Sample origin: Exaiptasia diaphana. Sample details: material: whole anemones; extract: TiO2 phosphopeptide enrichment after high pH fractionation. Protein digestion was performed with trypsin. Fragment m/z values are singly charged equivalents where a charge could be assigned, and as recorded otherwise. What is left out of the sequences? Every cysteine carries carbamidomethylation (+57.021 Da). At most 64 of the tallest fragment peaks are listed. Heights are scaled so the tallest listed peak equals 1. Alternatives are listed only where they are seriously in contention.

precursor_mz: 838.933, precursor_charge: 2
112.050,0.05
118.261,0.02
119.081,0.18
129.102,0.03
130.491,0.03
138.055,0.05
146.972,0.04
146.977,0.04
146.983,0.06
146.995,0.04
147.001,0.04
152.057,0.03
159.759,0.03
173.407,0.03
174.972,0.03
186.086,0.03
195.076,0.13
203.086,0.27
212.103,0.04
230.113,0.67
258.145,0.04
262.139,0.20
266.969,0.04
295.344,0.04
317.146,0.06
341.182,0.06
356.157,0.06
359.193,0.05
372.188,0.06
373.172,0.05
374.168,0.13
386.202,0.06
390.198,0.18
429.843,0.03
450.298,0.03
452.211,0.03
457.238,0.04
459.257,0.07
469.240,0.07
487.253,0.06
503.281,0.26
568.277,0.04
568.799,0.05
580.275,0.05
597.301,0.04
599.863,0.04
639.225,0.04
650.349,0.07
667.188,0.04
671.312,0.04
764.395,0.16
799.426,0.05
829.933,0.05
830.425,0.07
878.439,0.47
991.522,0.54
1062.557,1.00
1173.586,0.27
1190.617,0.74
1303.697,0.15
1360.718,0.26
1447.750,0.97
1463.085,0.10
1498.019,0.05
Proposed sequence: TQSGLQALNNFLQDK (99%)
Mods: none
Formula: C72H117N21O25
Calculated mass: 1675.8529 Da
Matched intensity: 79%
Bond coverage: 12 of 14
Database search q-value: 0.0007
Protein match: Elongation factor 1-beta (A0A913X6E9)
Protein positions: 8-22
Organism: Exaiptasia diaphana
Observed mass: 1675.851 Da
Order not shown by the fragments: T1-Q2, D14-K15
Matched peaks:
262.139,y2
390.198,y3
503.281,y4
650.349,y5
764.395,y6
878.439,y7
991.522,y8
1062.557,y9
1190.617,y10
1303.697,y11
1360.718,y12
1447.750,y13
230.113,b2
317.146,b3
374.168,b4
487.253,b5
799.426,b8
129.102,y1-H2O
372.188,y3-H2O
373.172,y3-NH3
1173.586,y10-NH3
212.103,b2-H2O
356.157,b4-H2O
469.240,b5-H2O
597.301,b6-H2O
459.257,a5
829.933,precursor-H2O^2
830.425,precursor-NH3^2
258.145,SGL internal
386.202,QSGL internal